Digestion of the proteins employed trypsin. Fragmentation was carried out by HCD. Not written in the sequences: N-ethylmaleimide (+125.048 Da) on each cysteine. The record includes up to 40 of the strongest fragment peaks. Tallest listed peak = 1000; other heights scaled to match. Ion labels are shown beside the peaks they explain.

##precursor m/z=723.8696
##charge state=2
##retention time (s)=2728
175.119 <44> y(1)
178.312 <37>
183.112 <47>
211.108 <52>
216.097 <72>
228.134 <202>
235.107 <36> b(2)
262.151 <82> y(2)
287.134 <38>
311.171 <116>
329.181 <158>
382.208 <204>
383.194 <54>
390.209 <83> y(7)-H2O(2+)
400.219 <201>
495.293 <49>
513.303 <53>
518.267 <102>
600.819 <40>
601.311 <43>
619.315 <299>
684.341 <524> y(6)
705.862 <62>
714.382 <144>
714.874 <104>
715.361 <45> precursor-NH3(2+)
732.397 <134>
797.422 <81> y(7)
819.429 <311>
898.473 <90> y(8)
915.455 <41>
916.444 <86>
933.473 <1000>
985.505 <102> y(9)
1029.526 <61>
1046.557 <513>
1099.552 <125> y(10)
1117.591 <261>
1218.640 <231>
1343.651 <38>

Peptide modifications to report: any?
None to report.

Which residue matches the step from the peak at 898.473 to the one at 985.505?
It works out to 87.032, which fits serine (S) (residue mass 87.032).

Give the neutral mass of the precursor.
First m/z − 1.00728, then × 2: 1445.725 Da.

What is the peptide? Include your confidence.
FSLNSTIPTSHSR
Confidence in the match: high, 99%
Runners-up: none in contention

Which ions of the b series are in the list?
b2.

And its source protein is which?
Probable cytosolic iron-sulfur protein assembly protein 1 (FGENESH: predicted gene_3.421, A0A0K3C8P4, Rhodotorula toruloides), residues 65 to 77.

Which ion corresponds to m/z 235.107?
The annotation at m/z 235.107 is b(2), which stands for the first 2 residues (FS), charge 1+.